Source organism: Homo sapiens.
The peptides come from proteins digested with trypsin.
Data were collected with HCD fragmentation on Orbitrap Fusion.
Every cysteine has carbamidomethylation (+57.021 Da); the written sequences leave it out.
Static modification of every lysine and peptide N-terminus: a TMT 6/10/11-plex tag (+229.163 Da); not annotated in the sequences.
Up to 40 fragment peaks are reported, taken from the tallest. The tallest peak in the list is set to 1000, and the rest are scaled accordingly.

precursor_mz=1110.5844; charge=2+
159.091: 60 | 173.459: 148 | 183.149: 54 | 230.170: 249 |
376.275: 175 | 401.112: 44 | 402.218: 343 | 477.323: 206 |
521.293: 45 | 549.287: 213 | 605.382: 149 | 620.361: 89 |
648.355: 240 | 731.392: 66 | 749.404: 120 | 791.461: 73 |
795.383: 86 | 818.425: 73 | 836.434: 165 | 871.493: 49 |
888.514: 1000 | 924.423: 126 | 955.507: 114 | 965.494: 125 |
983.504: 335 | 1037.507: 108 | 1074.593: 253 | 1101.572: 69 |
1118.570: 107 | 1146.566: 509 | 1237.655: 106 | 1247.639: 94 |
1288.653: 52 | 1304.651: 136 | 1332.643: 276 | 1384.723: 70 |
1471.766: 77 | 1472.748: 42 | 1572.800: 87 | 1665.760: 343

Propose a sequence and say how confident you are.
* GDFVTSFYWPWQTK [very strong]

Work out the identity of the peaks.
* 376.28 = y_1
* 477.32 = y_2
* 605.38 = y_3
* 791.46 = y_4
* 888.51 = y_5
* 1074.59 = y_6
* 1237.66 = y_7
* 1384.72 = y_8
* 1471.77 = y_9
* 1572.80 = y_10
* 402.22 = b_2
* 549.29 = b_3
* 648.36 = b_4
* 749.40 = b_5
* 836.43 = b_6
* 983.50 = b_7
* 1146.57 = b_8
* 1332.64 = b_9
* 871.49 = y_5-NH3
* 731.39 = b_5-H2O
* 818.43 = b_6-H2O
* 965.49 = b_7-H2O
* 521.29 = a_3
* 620.36 = a_4
* 955.51 = a_7
* 1118.57 = a_8
* 1304.65 = a_9
* 1101.57 = parent-H2O(2+)
* 159.09 = W immonium
* 230.17 = tag ion

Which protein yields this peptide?
Prostaglandin reductase 2 (PTGR2, Q8N8N7), residues 93 to 106.

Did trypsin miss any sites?
It has none.